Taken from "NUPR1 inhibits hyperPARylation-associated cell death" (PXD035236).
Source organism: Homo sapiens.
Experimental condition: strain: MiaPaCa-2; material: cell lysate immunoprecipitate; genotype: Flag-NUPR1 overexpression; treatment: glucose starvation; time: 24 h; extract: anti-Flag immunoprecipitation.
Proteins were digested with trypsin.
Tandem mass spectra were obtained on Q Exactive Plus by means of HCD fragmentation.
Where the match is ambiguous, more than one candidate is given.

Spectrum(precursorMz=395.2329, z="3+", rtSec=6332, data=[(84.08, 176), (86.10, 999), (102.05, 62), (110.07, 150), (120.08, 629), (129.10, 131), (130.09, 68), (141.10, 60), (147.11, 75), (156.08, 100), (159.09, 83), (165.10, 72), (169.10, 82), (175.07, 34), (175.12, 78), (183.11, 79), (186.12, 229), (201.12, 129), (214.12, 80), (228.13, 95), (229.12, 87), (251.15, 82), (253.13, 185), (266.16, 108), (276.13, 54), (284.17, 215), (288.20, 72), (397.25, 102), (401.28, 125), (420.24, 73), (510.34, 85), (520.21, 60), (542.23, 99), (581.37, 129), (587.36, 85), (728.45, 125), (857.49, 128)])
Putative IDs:
1. LNVEFALIHK: near certain, 99%
Modifications: none | Elemental formula: C56H90N14O14 | Calculated monoisotopic mass: 1182.6761 Da | Source protein: Ribose-phosphate pyrophosphokinase 2 (PRPS2, P11908) | Taxon: Homo sapiens | Precursor neutral mass: 1182.677 Da | Stretches of unproven order: L1-N2
Peak assignments:
- 86.10: imm(L/I)
- 120.08: imm(F)
- 186.12: int(NV-28)
- 284.17: y2
- 84.08: imm(K-17)
- 110.07: imm(H)
- 129.10: y1-18
- 201.12: int(VE-28)
- 581.37: y5
- 857.49: y7
- 728.45: y6
- 266.16: y2-18
- 397.25: y3
- 228.13: b2
- 229.12: int(VE)
- 510.34: y4
- 251.15: int(IH)
- 214.12: int(NV)
- 147.11: y1
- 420.24: y7-18^2+
- 130.09: y1-17
- 102.05: imm(E)